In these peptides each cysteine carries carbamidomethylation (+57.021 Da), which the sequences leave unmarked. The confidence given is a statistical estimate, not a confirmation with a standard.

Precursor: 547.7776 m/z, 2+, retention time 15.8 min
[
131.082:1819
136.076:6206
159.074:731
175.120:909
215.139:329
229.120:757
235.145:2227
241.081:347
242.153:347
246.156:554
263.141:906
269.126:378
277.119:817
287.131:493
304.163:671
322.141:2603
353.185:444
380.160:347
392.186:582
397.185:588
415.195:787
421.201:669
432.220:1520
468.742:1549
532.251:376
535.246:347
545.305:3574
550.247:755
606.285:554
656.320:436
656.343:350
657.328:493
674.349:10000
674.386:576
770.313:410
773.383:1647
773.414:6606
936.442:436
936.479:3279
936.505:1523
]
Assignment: SAYVELQER
Confidence: 0.99
Precursor error: +0.2 ppm; Cleavages seen: 7 of 8; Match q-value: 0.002; Measured neutral mass: 1093.541 Da; Cleavage: one end was not made by the enzyme; Residues whose order the peaks leave open: S1-A2
Matched peaks:
175.120,y1
304.163,y2
432.220,y3
545.305,y4
674.349,y5
773.414,y6
936.479,y7
468.742,y7^2+
159.074,b2
322.141,b3
421.201,b4
550.247,b5
287.131,y2-NH3
415.195,y3-NH3
656.343,y5-H2O
657.328,y5-NH3
532.251,b5-H2O
773.383,b7-H2O
131.082,a2
229.120,int VE
235.145,int YV-CO
242.153,int LQ
263.141,int YV
392.186,int YVE
136.076,imm. Y

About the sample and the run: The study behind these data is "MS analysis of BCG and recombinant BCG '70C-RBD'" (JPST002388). Sample details: organism: Mycobacterium bovis BCG; medium: Sauton medium; extract: SDS-PAGE gel band, in-gel trypsin digest. Proteins were proteolysed with trypsin. Acquired on TripleTOF 5600.